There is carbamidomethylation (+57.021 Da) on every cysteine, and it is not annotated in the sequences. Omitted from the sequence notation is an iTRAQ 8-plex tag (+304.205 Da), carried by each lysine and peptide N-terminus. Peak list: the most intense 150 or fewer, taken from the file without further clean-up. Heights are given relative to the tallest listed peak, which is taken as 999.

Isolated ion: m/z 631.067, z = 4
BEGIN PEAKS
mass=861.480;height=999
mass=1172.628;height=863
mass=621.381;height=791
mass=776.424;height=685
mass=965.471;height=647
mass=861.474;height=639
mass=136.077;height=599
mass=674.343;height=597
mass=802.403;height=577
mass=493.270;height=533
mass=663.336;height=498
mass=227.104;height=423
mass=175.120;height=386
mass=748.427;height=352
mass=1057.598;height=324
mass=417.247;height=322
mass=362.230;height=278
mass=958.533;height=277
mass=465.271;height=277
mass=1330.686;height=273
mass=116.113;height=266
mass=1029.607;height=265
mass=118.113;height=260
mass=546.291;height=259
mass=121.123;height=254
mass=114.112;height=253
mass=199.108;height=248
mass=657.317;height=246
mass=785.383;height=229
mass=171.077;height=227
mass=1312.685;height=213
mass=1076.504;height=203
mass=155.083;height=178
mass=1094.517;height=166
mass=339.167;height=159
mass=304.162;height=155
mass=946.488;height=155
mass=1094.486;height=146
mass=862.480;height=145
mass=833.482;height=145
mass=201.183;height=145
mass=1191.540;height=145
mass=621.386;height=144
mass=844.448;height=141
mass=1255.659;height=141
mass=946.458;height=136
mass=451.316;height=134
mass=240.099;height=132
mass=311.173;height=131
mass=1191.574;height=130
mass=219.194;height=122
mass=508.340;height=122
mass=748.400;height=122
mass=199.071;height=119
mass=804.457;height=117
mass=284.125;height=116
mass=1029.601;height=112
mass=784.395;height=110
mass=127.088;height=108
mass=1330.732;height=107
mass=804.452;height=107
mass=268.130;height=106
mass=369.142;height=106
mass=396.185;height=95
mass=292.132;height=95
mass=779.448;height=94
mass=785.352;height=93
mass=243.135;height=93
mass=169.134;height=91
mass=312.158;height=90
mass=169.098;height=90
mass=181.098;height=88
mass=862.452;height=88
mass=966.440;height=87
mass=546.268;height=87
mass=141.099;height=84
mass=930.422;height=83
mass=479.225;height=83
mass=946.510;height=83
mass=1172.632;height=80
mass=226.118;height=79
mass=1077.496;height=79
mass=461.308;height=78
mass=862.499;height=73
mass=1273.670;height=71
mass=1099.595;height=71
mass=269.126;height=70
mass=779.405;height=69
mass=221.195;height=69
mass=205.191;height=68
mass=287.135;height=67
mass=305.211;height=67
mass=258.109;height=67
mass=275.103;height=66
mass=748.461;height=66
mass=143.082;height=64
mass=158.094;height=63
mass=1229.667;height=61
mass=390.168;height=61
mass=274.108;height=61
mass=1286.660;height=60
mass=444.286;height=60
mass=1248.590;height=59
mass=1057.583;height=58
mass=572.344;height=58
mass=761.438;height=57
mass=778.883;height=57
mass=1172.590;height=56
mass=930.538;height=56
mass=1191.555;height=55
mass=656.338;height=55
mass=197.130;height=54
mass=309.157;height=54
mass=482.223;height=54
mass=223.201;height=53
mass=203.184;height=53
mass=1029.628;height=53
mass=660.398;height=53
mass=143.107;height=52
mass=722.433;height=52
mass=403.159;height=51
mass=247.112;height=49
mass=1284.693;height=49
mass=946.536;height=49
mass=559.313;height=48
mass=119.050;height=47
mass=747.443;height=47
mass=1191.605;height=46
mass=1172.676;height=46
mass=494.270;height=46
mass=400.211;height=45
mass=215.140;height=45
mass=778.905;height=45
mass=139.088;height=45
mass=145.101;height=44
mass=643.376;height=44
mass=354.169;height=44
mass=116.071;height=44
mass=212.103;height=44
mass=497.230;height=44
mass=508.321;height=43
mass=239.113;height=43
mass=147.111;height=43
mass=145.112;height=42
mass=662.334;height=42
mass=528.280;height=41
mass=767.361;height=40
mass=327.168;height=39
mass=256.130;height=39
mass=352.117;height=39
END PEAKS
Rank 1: RQASGGPVDTGPEYQQELER
Est. probability: 99%
Other candidates: none
PTMs: only the fixed ones; Elemental formula: C99[13C]7H169N32[15N]O38; Calculated monoisotopic mass: 2520.2511 Da; Source protein: ATP synthase peripheral stalk subunit F6, mitochondrial (ATP5PF, A0ABI7YEX0); Residues: 67-86; Observed mass: 2520.239 Da; Order not shown by the fragments: Q2-A3
Labelled peaks: 175.120 is y1+ | 304.162 is y2+ | 417.247 is y3+ | 546.291 is y4+ | 674.343 is y5+ | 802.403 is y6+ | 965.471 is y7+ | 1094.517 is y8+ | 1191.574 is y9+ | 1248.590 is y10+ | 461.308 is b1+ | 660.398 is b3+ | 747.443 is b4+ | 804.457 is b5+ | 861.480 is b6+ | 958.533 is b7+ | 1057.598 is b8+ | 1172.632 is b9+ | 1273.670 is b10+ | 1330.686 is b11+ | 778.905 is b13++ | 158.094 is y1-NH3+ | 287.135 is y2-NH3+ | 400.211 is y3-NH3+ | 528.280 is y4-H2O+ | 656.338 is y5-H2O+ | 657.317 is y5-NH3+ | 784.395 is y6-H2O+ | 785.383 is y6-NH3+ | 1076.504 is y8-H2O+ | 572.344 is b2-NH3+ | 643.376 is b3-NH3+ | 844.448 is b6-NH3+ | 1255.659 is b10-H2O+ | 1312.685 is b11-H2O+ | 833.482 is a6+ | 930.538 is a7+ | 1029.607 is a8+ | 212.103 is internal-GGP | 256.130 is internal-TGP | 284.125 is internal-GPE | 311.173 is internal-GGPV | 390.168 is internal-PEY | 136.077 is imm(Y) | 305.211 is tag ion | 114.112 is tag reporter | 116.113 is tag reporter | 118.113 is tag reporter | 121.123 is tag reporter | 779.405 is b13++ iso1 | 862.480 is b6+ iso1

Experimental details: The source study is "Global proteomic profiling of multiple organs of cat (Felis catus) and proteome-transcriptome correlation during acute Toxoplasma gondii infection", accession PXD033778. Sample species: Felis catus. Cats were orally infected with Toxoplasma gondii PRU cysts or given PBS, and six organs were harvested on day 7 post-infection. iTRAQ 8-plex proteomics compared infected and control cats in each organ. Conditions of this sample: time: 7 days post-infection. Digested with trypsin. The peptides were measured on TripleTOF 5600.